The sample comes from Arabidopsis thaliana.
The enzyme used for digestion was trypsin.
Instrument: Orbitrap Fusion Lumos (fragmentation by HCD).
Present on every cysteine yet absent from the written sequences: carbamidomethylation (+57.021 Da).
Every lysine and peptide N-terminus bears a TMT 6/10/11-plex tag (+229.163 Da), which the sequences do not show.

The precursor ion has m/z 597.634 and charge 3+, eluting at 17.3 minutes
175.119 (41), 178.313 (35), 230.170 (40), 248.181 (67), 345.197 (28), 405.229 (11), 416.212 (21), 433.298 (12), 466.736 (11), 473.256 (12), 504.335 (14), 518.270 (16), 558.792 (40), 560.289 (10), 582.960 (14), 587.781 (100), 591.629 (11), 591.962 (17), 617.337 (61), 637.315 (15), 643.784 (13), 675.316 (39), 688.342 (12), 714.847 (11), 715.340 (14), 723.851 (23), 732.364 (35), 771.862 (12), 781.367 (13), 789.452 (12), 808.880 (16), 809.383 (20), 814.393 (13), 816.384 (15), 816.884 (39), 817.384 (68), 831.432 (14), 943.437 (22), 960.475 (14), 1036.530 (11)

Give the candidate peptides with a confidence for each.
DQSDREVDVTQNR
P(correct): 0.99

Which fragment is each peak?
y1 (175.119), cleaved tag (230.170), b1 (345.197), b5²⁺ (416.212), b2 (473.256), y4 (518.270), y9²⁺ (558.792), b3 (560.289), b8²⁺ (587.781), precursor-H2O³⁺ (591.629), precursor-NH3³⁺ (591.962), y5 (617.337), b9²⁺ (637.315), b4 (675.316), y12-H2O²⁺ (714.847), y6-NH3 (715.340), y12²⁺ (723.851), y6 (732.364), b5-NH3 (814.393), b6-NH3 (943.437)

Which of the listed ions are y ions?
y1, y4, y5, y6, y9 and y12.

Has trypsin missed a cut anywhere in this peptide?
n = 1; after R5.

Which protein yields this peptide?
Protein disulfide isomerase pTAC5, chloroplastic (PTAC5, A1A6M1), residues 285 to 297 (shared; other genes: 4).

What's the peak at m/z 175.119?
That's y1 at m/z 175.119, in other words the last residue (R), charge 1+.